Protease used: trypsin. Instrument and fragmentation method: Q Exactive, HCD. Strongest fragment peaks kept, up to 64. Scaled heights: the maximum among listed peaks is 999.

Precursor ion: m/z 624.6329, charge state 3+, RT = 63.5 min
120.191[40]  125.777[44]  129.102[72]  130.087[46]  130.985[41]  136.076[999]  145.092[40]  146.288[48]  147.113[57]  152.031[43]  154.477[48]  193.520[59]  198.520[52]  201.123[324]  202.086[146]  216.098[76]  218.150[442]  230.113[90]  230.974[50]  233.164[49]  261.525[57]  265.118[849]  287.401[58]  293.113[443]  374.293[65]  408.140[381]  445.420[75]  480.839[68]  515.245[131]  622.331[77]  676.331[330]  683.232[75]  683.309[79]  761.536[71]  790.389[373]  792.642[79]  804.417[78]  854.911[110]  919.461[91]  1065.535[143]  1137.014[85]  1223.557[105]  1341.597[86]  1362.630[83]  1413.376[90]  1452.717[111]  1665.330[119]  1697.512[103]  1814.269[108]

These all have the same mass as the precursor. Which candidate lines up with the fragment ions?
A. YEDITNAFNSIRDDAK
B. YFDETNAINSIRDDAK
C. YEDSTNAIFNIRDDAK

The answer is A, YEDITNAFNSIRDDAK.

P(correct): 99%
Peak annotations: 147.113: y1; 218.150: y2; 804.417: y7; 1065.535: y9; 676.331: y12^2; 790.389: y14^2; 854.911: y15^2; 293.113: b2; 408.140: b3; 129.102: y1-H2O; 130.087: y1-NH3; 201.123: y2-NH3; 265.118: a2; 216.098: int TN; 136.076: Imm-Y